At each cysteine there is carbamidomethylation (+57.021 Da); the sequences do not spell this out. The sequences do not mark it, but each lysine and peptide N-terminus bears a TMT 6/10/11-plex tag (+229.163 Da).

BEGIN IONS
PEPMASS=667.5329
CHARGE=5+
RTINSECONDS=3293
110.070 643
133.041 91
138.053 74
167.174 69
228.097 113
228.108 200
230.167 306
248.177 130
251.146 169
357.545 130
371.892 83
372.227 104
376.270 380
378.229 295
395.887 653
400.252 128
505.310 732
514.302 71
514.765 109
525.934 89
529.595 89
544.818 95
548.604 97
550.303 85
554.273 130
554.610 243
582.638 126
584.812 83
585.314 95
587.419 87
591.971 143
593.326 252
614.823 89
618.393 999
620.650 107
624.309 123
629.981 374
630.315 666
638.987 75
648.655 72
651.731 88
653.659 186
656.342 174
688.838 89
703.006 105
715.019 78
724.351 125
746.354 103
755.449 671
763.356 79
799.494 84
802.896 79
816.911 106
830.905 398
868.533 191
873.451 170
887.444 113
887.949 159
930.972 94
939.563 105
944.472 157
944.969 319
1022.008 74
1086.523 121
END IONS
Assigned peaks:
- y1 +K, 376.27
- y2 +E, 505.31
- y3 +L, 618.39
- y4 +H, 755.45
- y4^2, 378.23
- y5 +L, 868.53
- y6 +A, 939.56
- y7^2 +C, 550.30
- y8^2 +E, 614.82
- b1 +K, 587.42
- b3 +PD, 799.49
- b3^2, 400.25
- b5^3 +RD, 357.55
- b6^2 +D, 593.33
- b6^3, 395.89
- b10^2, 830.91
- b10^3, 554.27
- b11^2 +L, 887.44
- b11^3, 591.97
- b12^2 +N, 944.47
- b12^3, 629.98
- b13^3 +A, 653.66
- b6-17^2, 584.81
- int LH, 251.15
- H immonium, 110.07
- C(cam) immonium, 133.04
- cleaved tag, 230.17
- b10^3 13C, 554.61
- b6-17^2 13C, 585.31
- b12^3 13C, 630.32
- b11^2 13C, 887.95
- b12^2 13C, 944.97
Shortlist:
1. KPDRDDW(ox)ESGLNAM(ox)ECALHLEK, probability 70%
2. anything else, probability 30%

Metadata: Sample organism: Mus musculus. Conditions of this sample: run type: fraction series; material: striatum; mixed conditions: vehicle + L-dopa and sitagliptin + L-dopa; fraction: fraction 03. The proteins were cleaved with trypsin. Data were collected with HCD fragmentation on Orbitrap Exploris 240.